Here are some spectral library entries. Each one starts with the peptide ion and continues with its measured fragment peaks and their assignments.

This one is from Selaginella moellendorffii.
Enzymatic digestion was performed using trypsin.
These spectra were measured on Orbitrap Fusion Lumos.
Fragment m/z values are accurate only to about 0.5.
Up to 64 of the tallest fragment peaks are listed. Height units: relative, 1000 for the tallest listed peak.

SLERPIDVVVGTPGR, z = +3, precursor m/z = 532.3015
505.58 | 1000 <b9(2+)>
555.09 | 852 <b10(2+)>
487.39 | 448 <y5>
523.65 | 281
568.47 | 274 <y6-18>
469.39 | 212 <b4-17 or y5-18>
583.66 | 209 <b11(2+)>
1009.78 | 200 <b9>
586.47 | 200 <y6>
699.26 | 197
910.74 | 178 <b8>
520.25 | 174
455.94 | 167 <b8(2+)>
555.95 | 131
488.37 | 123 <y5 13C>
506.51 | 122
634.16 | 116 <b12(2+)>
848.63 | 112
1010.79 | 111 <b9 13C>
525.60 | 104
430.39 | 100 <y4>
569.44 | 100
522.77 | 98
685.59 | 95 <y7>
524.50 | 93
686.60 | 83
514.71 | 82
503.62 | 81 <y14(3+)>
587.42 | 80 <y6 13C>
284.88 | 75
849.66 | 74
590.49 | 72
706.57 | 61
491.52 | 60
471.53 | 59
521.50 | 59
470.33 | 58
704.47 | 57
705.55 | 56
445.55 | 55
546.10 | 55
584.48 | 54
625.31 | 52
689.77 | 52
526.45 | 52
698.27 | 51 <y13(2+)>
426.38 | 49
498.15 | 48
466.30 | 46
742.39 | 45
446.41 | 44
496.47 | 42
605.51 | 41
334.40 | 41
627.52 | 41
911.81 | 40 <b8 13C>
634.97 | 40
484.17 | 40
802.57 | 39
329.17 | 39
436.54 | 38
515.68 | 37
451.20 | 36
675.45 | 36
Estimated probability: 0.99

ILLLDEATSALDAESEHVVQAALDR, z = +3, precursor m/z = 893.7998
1114.42 | 1000 <y21(2+)>
1227.55 | 855 <y23(2+)>
1170.99 | 634 <y22(2+)>
1057.00 | 589 <y20(2+)>
875.76 | 501
956.88 | 497 <y18(2+)>
992.37 | 308 <y19(2+)>
818.66 | 276
881.76 | 230
876.85 | 202
1115.36 | 201
862.51 | 200 <y16(2+)>
906.27 | 199 <y17(2+)>
1171.97 | 184
863.51 | 168
782.03 | 167
770.53 | 159 <y14(2+)>
1082.82 | 145
874.85 | 141
872.89 | 139
867.15 | 115
768.86 | 111
827.04 | 110 <y15(2+)>
877.63 | 108
851.58 | 107 <b8-18>
1232.26 | 103
857.41 | 102
788.95 | 101
821.87 | 101
1228.45 | 100
860.10 | 98
855.09 | 98
849.65 | 97
827.86 | 84
853.03 | 84
871.82 | 83
781.30 | 81
1173.08 | 81
962.98 | 79
790.46 | 75
782.96 | 75
884.67 | 74
833.19 | 73
1005.10 | 73
913.26 | 70
1048.12 | 70
861.44 | 68
873.79 | 67
882.55 | 65
880.25 | 64
1105.53 | 63
879.09 | 63
858.80 | 61
924.23 | 61
946.50 | 60
713.36 | 60
869.76 | 60
740.84 | 60
841.75 | 59
884.05 | 58
820.70 | 55
831.91 | 54
1093.50 | 54
1284.07 | 53
Estimated probability: 0.99